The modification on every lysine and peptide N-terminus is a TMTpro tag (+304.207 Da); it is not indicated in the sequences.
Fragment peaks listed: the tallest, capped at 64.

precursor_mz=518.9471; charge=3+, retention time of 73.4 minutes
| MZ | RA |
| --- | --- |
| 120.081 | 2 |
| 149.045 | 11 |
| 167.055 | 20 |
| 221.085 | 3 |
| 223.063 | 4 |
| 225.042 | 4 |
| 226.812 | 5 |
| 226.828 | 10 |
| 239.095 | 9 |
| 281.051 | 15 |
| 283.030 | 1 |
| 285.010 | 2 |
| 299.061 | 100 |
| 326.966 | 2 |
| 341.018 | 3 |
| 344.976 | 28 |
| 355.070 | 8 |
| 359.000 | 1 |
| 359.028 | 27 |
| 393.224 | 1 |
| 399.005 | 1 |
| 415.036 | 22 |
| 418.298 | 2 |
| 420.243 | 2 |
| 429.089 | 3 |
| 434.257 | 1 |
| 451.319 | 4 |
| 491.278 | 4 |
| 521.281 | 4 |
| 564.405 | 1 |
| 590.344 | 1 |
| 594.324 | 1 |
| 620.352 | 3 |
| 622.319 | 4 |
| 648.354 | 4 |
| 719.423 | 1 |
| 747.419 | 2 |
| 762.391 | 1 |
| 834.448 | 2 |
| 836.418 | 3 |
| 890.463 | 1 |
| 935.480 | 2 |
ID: EGMVDVVQFAR (prob. 90%)
Modifications: only the fixed ones | Formula: C62[13C]7H112N16[15N]2O20S | Mass error: -0.1 ppm | Bond coverage: 8 of 10 | Protein: Acriflavin resistance protein (acrF, Q6MPG6) | Protein positions: 267-277 | Order not fixed by the main ion series: F9-R11
Matched peaks: 120.081 -> imm F, 393.224 -> y3, 434.257 -> b1, 491.278 -> b2, 521.281 -> y4, 594.324 -> a3, 620.352 -> y5, 622.319 -> b3, 719.423 -> y6, 834.448 -> y7, 836.418 -> b5, 935.480 -> b6

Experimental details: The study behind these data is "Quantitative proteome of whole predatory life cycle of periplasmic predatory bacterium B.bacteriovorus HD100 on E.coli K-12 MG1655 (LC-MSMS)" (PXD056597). The sample is from Bdellovibrio bacteriovorus HD100. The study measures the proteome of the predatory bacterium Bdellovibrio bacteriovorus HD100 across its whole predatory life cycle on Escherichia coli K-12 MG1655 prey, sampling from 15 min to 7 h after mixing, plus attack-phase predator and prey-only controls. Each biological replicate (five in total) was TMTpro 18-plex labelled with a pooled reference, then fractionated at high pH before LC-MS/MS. Experimental condition: strain: HD100 and K-12 MG1655; material: cell pellet; genotype: wild type; medium: Ca/HEPES buffer. Protease: trypsin. These spectra were measured on Orbitrap Fusion Lumos.